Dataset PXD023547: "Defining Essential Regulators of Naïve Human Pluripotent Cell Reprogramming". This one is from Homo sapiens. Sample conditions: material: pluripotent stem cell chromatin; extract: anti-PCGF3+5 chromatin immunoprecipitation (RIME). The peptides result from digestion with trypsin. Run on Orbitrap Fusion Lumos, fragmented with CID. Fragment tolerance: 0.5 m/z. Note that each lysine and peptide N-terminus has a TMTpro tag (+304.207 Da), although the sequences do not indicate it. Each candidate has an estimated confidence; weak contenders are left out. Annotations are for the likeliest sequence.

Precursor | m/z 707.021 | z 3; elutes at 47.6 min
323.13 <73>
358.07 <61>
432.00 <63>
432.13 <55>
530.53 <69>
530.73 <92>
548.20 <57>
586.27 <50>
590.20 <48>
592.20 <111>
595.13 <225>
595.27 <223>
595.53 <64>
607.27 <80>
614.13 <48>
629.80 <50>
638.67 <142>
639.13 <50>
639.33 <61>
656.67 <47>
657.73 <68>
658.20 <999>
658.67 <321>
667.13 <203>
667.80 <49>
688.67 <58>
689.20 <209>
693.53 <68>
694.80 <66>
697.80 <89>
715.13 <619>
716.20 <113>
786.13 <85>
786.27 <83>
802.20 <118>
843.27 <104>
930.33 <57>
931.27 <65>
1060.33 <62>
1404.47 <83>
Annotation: [(432.00, "y3"), (715.13, "y6"), (358.07, "y6++"), (786.13, "y7"), (843.27, "y8"), (930.33, "y9"), (590.20, "b3"), (802.20, "b5"), (931.27, "b6"), (1060.33, "b7"), (595.27, "b8++"), (638.67, "b9++"), (667.13, "b10++"), (1404.47, "b11"), (629.80, "b9-H2O++"), (658.20, "b10-H2O++"), (530.73, "b7++ or y10++"), (716.20, "y6 iso1")]
First choice: AVDLVEEESGAPGEEQR (99%)
Elemental formula: C82[13C]7H144N22[15N]2O35 | Theoretical neutral mass: 2118.0401 Da | Matched intensity: 61% | Bond coverage: 9 of 16 | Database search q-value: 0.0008